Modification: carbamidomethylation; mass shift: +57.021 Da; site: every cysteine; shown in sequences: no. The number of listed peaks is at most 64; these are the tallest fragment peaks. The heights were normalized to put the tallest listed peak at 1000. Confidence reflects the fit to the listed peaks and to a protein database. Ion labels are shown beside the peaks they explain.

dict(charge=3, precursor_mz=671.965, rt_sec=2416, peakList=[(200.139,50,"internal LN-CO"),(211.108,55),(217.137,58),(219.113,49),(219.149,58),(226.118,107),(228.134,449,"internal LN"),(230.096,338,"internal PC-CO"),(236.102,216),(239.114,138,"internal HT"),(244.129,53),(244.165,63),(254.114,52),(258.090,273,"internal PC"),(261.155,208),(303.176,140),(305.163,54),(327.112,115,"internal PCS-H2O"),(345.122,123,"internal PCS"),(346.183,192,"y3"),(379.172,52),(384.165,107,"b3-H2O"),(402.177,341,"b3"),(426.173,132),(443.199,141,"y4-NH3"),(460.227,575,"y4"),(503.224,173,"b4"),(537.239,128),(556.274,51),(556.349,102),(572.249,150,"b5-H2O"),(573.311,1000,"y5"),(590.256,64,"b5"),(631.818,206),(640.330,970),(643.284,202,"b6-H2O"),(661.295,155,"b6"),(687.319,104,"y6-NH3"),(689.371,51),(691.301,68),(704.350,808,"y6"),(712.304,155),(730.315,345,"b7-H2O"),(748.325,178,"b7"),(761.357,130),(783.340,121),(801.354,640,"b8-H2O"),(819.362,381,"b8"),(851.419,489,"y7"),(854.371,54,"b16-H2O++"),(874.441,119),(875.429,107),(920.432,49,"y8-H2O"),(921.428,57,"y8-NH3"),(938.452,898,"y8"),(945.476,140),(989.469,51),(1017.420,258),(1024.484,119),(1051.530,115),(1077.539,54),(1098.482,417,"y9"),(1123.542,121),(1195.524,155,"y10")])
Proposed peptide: TYHTSASAPCSFMLNGNR
Confidence in the match: 90%
Modified residues: only the fixed ones; Calculated monoisotopic mass: 2012.8833 Da; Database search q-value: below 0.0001; Protein's organism: Leishmania mexicana; Order not fixed by the main ion series: T1-H3, G16-R18

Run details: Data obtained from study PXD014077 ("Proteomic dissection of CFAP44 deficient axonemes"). The biological source of the sample is Leishmania mexicana MHOM/GT/2001/U1103. Sample details: strain: MHOM/GT/2001/U1103 Cas9 T7; material: flagellar skeletons (axonemes) of promastigotes; genotype: parental (Cas9 T7); extract: detergent- and salt-insoluble flagellar skeleton fraction. Digested with trypsin. Acquisition details: instrument Q Exactive, fragmentation HCD.